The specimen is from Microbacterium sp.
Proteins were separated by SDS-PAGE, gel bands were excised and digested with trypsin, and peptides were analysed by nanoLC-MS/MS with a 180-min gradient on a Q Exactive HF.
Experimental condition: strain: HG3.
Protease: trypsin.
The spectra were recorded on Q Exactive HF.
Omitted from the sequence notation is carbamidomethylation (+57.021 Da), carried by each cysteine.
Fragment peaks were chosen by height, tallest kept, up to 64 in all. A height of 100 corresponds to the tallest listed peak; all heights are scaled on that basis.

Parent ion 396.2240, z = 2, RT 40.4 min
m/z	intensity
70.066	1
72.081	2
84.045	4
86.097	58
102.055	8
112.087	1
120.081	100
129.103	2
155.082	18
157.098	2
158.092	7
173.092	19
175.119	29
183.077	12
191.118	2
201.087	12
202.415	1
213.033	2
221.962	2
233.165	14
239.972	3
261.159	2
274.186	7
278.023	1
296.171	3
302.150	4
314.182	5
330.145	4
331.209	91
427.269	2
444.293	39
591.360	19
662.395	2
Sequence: EAFLGVR (0.99)
Molecular formula: C36H58N10O10
Precursor mass error: -0.4 ppm
Intensity explained: 92%
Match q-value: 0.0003
Neutral mass: 790.433 Da
Residues the ladder does not order: none
Fragment ions:
  72.081 Imm-V
  84.045 Imm-E-H2O
  86.097 Imm-L/I
  102.055 a1
  112.087 Imm-R-NH3
  120.081 Imm-F
  129.103 internal GV-CO
  157.098 internal GV
  158.092 y1-NH3
  173.092 a2
  175.119 y1
  183.077 b2-H2O
  201.087 b2
  233.165 internal FL-CO
  261.159 internal FL
  274.186 y2
  314.182 y3-NH3
  330.145 b3-H2O
  331.209 y3
  427.269 y4-NH3
  444.293 y4
  591.360 y5
  662.395 y6